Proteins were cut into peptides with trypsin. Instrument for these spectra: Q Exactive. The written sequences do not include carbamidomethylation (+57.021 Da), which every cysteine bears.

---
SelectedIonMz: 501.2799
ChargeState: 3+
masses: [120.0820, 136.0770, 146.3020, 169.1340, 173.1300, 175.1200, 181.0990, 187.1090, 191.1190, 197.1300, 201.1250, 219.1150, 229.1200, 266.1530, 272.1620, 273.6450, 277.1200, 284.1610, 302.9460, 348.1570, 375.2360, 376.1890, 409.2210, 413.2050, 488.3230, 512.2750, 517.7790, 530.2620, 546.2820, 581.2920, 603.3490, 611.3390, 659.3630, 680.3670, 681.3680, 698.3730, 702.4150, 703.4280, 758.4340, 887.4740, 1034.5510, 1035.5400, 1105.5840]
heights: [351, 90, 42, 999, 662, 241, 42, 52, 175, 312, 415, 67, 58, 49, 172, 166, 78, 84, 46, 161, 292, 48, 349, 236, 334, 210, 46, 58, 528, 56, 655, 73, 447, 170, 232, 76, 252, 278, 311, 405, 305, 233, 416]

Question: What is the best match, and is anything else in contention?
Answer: {"PVSIAFEVIHSFR": "confident"}

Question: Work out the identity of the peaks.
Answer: 175.1200 (y_1), 409.2210 (y_3), 546.2820 (y_4), 273.6450 (y_4²⁺), 659.3630 (y_5), 758.4340 (y_6), 887.4740 (y_7), 1034.5510 (y_8), 517.7790 (y_8²⁺), 1105.5840 (y_9), 197.1300 (b_2), 284.1610 (b_3), 266.1530 (b_3-H2O), 169.1340 (a_2), 173.1300 (int. SI-CO), 187.1090 (int. VS), 191.1190 (int. AF-CO), 201.1250 (int. SI), 219.1150 (int. AF), 229.1200 (int. EV), 272.1620 (int. SIA), 277.1200 (int. FE), 348.1570 (int. AFE), 376.1890 (int. FEV), 120.0820 (immonium F)

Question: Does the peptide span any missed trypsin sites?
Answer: Zero.

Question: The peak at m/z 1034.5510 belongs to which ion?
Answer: Assignment for m/z 1034.5510: y_8, i.e. the last 8 residues (FEVIHSFR), charge 1+.